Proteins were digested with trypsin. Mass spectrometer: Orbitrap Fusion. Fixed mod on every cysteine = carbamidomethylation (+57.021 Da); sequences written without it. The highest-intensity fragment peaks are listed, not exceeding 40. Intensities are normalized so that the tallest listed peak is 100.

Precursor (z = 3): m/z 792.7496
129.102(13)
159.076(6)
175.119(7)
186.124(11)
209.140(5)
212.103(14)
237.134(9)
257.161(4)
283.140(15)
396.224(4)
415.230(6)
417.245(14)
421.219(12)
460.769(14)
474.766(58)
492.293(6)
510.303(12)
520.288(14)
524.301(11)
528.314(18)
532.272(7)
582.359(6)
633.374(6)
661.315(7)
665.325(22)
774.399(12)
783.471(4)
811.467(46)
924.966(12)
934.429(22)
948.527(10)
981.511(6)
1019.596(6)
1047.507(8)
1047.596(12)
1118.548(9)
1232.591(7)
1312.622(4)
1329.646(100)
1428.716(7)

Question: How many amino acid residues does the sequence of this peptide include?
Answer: Its length is 22 residues.

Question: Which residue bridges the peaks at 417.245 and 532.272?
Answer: A residue mass of 115.027, that of aspartate (D), matches the observed gap of 115.027.

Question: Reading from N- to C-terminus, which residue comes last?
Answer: Arginine (R).

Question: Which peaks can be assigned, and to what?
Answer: 175.119 is y1 | 417.245 is y3 | 532.272 is y4 | 661.315 is y5 | 774.399 is y6 | 934.429 is y7 | 1047.507 is y8 | 1118.548 is y9 | 1232.591 is y10 | 1329.646 is y11 | 665.325 is y11^2 | 1428.716 is y12 | 924.966 is y16^2 | 981.511 is y17^2 | 159.076 is b2 | 415.230 is b5 | 528.314 is b6 | 811.467 is b9 | 948.527 is b10 | 474.766 is b10^2 | 1047.596 is b11 | 524.301 is b11^2 | 1312.622 is y11-NH3 | 212.103 is b3-H2O | 510.303 is b6-H2O | 783.471 is a9 | 1019.596 is a11 | 186.124 is GK internal | 209.140 is VH-CO internal | 237.134 is VH internal | 257.161 is AGK internal | 283.140 is PNA internal | 396.224 is PNAL internal | 421.219 is PSVH internal | 520.288 is PSVHV internal

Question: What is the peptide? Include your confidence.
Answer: ASAGKLPSVHVPNALCLEDLER, probability 99%

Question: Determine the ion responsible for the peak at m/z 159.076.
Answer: The ion b2 gives the peak at m/z 159.076; it corresponds to the first 2 residues (AS), charge 1+.

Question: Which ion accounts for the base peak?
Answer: m/z 1329.646 corresponds to y11, i.e. the last 11 residues (PNALCLEDLER), charge 1+.